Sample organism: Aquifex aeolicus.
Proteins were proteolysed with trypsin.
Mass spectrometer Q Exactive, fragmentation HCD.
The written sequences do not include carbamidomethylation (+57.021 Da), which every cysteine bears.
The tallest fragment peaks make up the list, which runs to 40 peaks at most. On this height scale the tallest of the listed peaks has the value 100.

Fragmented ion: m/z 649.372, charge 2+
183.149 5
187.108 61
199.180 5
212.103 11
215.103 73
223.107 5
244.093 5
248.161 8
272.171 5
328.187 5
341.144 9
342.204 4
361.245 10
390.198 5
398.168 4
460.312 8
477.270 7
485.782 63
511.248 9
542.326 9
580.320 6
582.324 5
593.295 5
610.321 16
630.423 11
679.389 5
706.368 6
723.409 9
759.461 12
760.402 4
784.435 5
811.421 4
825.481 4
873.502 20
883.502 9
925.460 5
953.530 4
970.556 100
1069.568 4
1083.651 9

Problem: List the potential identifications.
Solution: {"DVLPNEGLVLTK": "99%"}

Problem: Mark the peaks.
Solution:
- 970.56: y9
- 215.10: b2
- 485.78: y9^2+
- 187.11: a2
- 873.50: y8
- 610.32: int PNEGLV
- 759.46: y7
- 630.42: y6
- 212.10: int PN
- 361.25: y3
- 341.14: int PNE
- 511.25: int PNEGL
- 542.33: y10^2+
- 1083.65: y10
- 460.31: y4
- 248.16: y2
- 477.27: y9-NH3^2+
- 244.09: int NE
- 328.19: b3
- 953.53: y9-NH3
- 398.17: int PNEG

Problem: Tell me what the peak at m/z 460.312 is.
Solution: What appears at m/z 460.312 is y4, namely the last 4 residues (VLTK), charge 1+.

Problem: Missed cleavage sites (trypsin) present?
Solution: No missed cleavages.

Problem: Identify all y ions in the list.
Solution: y2, y3, y4, y6, y7, y8, y9 and y10.